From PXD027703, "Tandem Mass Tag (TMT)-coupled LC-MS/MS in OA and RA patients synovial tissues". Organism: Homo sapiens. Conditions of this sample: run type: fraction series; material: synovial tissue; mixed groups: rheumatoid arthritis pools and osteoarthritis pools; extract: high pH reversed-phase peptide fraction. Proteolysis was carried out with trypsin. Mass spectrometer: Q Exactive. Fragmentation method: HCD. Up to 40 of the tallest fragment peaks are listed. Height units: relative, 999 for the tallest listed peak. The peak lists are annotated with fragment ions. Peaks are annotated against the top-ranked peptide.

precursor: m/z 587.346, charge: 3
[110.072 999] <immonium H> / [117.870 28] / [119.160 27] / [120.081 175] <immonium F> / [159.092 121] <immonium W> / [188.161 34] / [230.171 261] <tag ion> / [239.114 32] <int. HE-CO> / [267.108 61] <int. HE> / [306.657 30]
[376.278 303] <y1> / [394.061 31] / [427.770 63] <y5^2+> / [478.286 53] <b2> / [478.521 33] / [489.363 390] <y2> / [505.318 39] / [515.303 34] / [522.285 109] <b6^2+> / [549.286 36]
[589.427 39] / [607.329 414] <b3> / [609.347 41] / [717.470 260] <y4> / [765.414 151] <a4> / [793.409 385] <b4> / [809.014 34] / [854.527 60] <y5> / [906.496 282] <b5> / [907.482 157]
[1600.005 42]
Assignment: [TMT6plex]-FTEWLHEVLK[TMT6plex], probability 99%
Mods: a TMT 6/10/11-plex tag on the N-terminus and a TMT 6/10/11-plex tag on K10
Monoisotopic mass: 1759.0074 Da
Explained intensity: 87%
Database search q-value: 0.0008
From protein: Transcriptional regulator QRICH1 (QRICH1, Q2TAL8)
Residues: 577-586
Neutral mass: 1759.016 Da
Residues the ladder does not order: F1-T2, E7-V8